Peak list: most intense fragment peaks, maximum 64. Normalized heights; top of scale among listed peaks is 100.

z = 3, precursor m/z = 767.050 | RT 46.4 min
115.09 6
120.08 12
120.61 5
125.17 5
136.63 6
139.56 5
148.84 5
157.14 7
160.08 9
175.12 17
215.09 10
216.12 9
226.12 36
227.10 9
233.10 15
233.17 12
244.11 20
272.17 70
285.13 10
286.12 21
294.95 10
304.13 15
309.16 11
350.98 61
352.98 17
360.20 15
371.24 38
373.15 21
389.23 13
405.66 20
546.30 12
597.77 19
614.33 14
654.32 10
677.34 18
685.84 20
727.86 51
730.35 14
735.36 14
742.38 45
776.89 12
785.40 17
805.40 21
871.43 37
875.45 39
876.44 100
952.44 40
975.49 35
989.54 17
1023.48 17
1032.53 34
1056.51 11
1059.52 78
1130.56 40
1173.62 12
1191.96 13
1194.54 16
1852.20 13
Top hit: MTAISPEPQTLASTEQNEVPR, probability 99%
Mods: none
Intensity explained: 40%
Source protein: Zinc finger protein 483 (ZNF483, Q8TF39)
Location: 10-30
Organism: Homo sapiens
Neutral mass: 2298.128 Da
Assignments:
115.09 6 unknown
120.08 12 unknown
120.61 5 unknown
125.17 5 unknown
136.63 6 unknown
139.56 5 unknown
148.84 5 unknown
157.14 7 unknown
160.08 9 unknown
175.12 17 y1
215.09 10 b2-H2O
216.12 9 unknown
226.12 36 unknown
227.10 9 unknown
233.10 15 b2
233.17 12 unknown
244.11 20 unknown
272.17 70 y2
285.13 10 unknown
286.12 21 b3-H2O
294.95 10 unknown
304.13 15 b3
309.16 11 unknown
350.98 61 unknown
352.98 17 unknown
360.20 15 unknown
371.24 38 y3
373.15 21 unknown
389.23 13 unknown
405.66 20 unknown
546.30 12 unknown
597.77 19 unknown
614.33 14 y5
654.32 10 unknown
677.34 18 unknown
685.84 20 unknown
727.86 51 y13-H2O++
730.35 14 b7
735.36 14 unknown
742.38 45 y6
776.89 12 y14-NH3++
785.40 17 y14++
805.40 21 unknown
871.43 37 y7
875.45 39 unknown
876.44 100 unknown
952.44 40 unknown
975.49 35 unknown
989.54 17 unknown
1023.48 17 unknown
1032.53 34 unknown
1056.51 11 b10
1059.52 78 y9
1130.56 40 y10
1173.62 12 unknown
1191.96 13 unknown
1194.54 16 unknown
1852.20 13 unknown

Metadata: The sample under study is from Homo sapiens. Proteins were cut into peptides with trypsin. The method of fragmentation was HCD.